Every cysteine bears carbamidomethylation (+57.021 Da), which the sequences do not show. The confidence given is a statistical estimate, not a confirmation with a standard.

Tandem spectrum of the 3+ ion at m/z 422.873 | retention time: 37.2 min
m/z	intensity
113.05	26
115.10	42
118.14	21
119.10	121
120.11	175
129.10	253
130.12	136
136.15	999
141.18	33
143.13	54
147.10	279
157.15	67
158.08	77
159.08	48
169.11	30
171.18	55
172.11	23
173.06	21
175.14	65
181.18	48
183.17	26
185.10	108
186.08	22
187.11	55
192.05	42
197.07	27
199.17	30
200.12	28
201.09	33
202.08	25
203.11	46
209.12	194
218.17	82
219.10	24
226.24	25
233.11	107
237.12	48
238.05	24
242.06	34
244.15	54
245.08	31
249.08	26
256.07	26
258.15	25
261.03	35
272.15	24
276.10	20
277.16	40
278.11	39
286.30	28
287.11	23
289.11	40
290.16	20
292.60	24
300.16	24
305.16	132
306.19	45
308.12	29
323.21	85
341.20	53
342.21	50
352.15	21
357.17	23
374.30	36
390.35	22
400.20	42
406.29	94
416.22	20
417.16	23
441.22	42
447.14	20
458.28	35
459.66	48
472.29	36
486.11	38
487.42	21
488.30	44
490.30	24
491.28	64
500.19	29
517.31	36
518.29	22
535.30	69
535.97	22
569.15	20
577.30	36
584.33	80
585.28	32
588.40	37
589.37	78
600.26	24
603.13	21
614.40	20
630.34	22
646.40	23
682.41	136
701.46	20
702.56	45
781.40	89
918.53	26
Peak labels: y1 +K at 147.10 | y2 +A at 218.17 | y3 +S at 305.16 | y4 +T at 406.29 | y5 +E at 535.30 | y6 +F at 682.41 | y7 +V at 781.40 | y8 +H at 918.53 | y1-H2O at 129.10 | F immonium at 120.11 | Y immonium at 136.15
Call: YNAHVFETSAK
Conf.: confident, 99%
Modifications: none | Chemical formula: C57H83N15O18 | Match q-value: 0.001 | Source protein: Uncharacterized protein (AB1Y20_003767, A0AB34J5U9) | Residues: 144-154 | Organism: Prymnesium parvum | Observed mass: 1265.597 Da | Stretches of unproven order: Y1-A3

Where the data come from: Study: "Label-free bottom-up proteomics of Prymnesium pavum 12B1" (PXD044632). Species of origin: Prymnesium parvum. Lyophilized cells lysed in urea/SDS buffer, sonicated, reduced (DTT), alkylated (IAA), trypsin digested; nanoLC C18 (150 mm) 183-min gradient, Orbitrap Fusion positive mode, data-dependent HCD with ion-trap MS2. Experimental condition: strain: 12B1; material: lyophilized cell pellet; extract: tryptic peptides (urea/SDS lysate). Peptides were produced with trypsin as the protease. Instrument: Orbitrap Fusion, HCD. Low-resolution MS/MS; allow 0.5 m/z on fragment masses.